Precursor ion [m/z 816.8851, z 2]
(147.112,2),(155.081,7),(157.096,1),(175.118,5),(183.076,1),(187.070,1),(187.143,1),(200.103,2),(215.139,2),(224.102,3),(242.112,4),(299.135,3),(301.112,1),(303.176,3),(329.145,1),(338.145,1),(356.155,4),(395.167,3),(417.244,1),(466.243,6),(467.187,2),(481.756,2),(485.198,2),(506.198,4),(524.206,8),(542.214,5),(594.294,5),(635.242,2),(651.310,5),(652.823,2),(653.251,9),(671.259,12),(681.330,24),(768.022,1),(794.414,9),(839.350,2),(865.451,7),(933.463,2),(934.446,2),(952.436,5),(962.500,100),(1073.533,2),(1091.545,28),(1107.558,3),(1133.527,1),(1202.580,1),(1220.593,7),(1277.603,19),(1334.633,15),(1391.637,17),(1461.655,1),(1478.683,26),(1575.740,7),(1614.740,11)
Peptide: GPSGGGEEPALSQYQR
How sure: almost certain, 99%
Other candidates: -
Mods: none | Chemical formula: C68H105N21O26 | Monoisotopic mass: 1631.7540 Da | Bond coverage: 15 of 15 | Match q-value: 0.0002 | Protein: Nuclear pore complex protein Nup88 (NUP88, Q99567) | Residues: 85-100 | Taxon: Homo sapiens
Annotated peaks: 175.118 y1, 303.176 y2, 466.243 y3, 594.294 y4, 681.330 y5, 794.414 y6, 865.451 y7, 962.500 y8, 481.756 y8++, 1091.545 y9, 1220.593 y10, 1277.603 y11, 1334.633 y12, 1391.637 y13, 1478.683 y14, 1575.740 y15, 155.081 b2, 242.112 b3, 299.135 b4, 356.155 b5, 542.214 b7, 671.259 b8, 839.350 b10, 952.436 b11, 1073.533 y9-H2O, 1202.580 y10-H2O, 1461.655 y14-NH3, 224.102 b3-H2O, 338.145 b5-H2O, 395.167 b6-H2O, 524.206 b7-H2O, 653.251 b8-H2O, 187.070 internal-GE, 301.112 internal-GGGE, 485.198 internal-PSGGGE

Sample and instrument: The sample was taken from Homo sapiens. Conditions of this sample: strain: HCT116; material: cells; treatment: doxorubicin and biotin; dose: doxorubicin 1 µM; biotin 50 µM; time: 24 h; medium: McCoy's 5A with dialyzed FBS; extract: streptavidin enrichment of biotinylated proteins. The peptides come from proteins digested with trypsin. The instrument used was Q Exactive. Peaks come from MaxQuant's processed lists, in which most multiply charged fragments are given as 1+.